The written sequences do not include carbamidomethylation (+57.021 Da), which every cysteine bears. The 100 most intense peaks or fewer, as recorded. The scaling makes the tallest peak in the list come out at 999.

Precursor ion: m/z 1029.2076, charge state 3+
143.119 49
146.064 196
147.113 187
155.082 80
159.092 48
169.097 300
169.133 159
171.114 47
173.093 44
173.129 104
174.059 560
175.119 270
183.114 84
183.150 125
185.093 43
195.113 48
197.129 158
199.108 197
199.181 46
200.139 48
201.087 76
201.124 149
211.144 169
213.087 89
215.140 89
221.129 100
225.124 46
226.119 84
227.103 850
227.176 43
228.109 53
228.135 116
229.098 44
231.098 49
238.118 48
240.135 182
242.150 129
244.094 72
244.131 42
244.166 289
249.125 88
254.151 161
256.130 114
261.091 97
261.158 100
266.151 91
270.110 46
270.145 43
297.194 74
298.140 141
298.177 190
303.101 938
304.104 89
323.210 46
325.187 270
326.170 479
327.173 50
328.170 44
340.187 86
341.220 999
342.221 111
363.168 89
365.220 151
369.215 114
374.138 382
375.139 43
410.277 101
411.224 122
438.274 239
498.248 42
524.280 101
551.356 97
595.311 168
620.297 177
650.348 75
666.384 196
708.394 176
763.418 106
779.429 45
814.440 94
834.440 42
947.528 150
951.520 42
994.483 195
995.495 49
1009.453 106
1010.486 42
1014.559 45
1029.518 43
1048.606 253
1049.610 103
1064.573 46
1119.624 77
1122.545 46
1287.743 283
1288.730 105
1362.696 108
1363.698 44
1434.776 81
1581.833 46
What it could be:
#1 (+42.01)-MEAPEVPVGALLDFGTEPAAPSPLEALPPK: high, 90%
Modified residues: acetylation on the N-terminus
Elemental formula: C141H221N31O44S
Precursor error: +9.1 ppm
Intensity explained: 50%
Cleavages seen: 8 of 29
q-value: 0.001
Protein: SBF1/SBF2 domain-containing protein (KIAA0513, A0ABI7WIA7)
Position in protein: 1-30
Precursor neutral mass: 3084.601 Da
Residues whose order the peaks leave open: P4-E17, P18-A20, P21-L27
Annotation:
147.113 → y1
244.166 → y2
341.220 → y3
171.114 → y3^2
1048.606 → y10
1287.743 → y13
174.059 → b1
303.101 → b2
374.138 → b3
323.210 → y3-H2O
146.064 → a1
228.135 → int. VGA
238.118 → int. APS-H2O
240.135 → int. PAA
242.150 → int. GAL
254.151 → int. PVG
256.130 → int. APS
298.140 → int. EAP
298.177 → int. SPL
325.187 → int. PVGA
326.170 → int. PEV
340.187 → int. PLE
411.224 → int. PLEA
438.274 → int. PVGAL
551.356 → int. PVGALL
595.311 → int. PSPLEA
304.104 → b2 13C
327.173 → int. PEV 13C
342.221 → y3 13C
375.139 → b3 13C
1049.610 → y10 13C

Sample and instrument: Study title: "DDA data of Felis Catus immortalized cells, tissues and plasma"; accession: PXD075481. The sample under study is from Felis catus. Protein cleavage by trypsin. MS instrument: Q Exactive HF | fragmentation: HCD.